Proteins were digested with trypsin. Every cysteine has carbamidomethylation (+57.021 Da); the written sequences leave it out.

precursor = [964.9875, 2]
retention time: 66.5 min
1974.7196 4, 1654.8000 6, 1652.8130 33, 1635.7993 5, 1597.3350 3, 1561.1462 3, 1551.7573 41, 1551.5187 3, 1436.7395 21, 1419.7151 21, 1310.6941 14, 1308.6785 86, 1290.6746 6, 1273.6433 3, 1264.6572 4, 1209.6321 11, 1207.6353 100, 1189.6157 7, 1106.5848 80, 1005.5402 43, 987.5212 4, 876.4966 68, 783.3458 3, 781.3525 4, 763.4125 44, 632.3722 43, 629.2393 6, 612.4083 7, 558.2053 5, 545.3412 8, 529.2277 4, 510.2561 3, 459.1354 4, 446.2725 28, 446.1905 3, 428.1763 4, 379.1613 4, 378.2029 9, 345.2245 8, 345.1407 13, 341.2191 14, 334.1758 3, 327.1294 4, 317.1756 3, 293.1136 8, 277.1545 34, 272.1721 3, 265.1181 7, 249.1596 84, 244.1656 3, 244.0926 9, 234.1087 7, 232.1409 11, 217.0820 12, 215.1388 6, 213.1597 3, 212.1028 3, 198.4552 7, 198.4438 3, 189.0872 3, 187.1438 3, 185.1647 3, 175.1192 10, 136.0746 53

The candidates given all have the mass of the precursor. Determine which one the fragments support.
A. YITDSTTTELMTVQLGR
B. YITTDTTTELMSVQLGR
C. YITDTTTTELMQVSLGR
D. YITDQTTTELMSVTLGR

Chosen: D (YITDQTTTELMSVTLGR). Matching the b and y ions to the spectrum gives 8 for A, 7 for B, 8 for C and 17 for D.

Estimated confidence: 99%
Labelled peaks:
136.0746 → imm(Y)
175.1192 → y1
187.1438 → internal-IT-CO
189.0872 → internal-TD-CO
215.1388 → internal-IT
217.0820 → internal-TD
232.1409 → y2
244.0926 → internal-DQ
249.1596 → a2
277.1545 → b2
327.1294 → internal-TDQ-H2O
345.1407 → internal-TDQ
345.2245 → y3
378.2029 → b3
446.1905 → internal-TDQT
446.2725 → y4
545.3412 → y5
632.3722 → y6
763.4125 → y7
876.4966 → y8
987.5212 → y9-H2O
1005.5402 → y9
1106.5848 → y10
1189.6157 → y11-H2O
1207.6353 → y11
1290.6746 → y12-H2O
1308.6785 → y12
1419.7151 → y13-NH3
1436.7395 → y13
1551.7573 → y14
1635.7993 → y15-NH3
1652.8130 → y15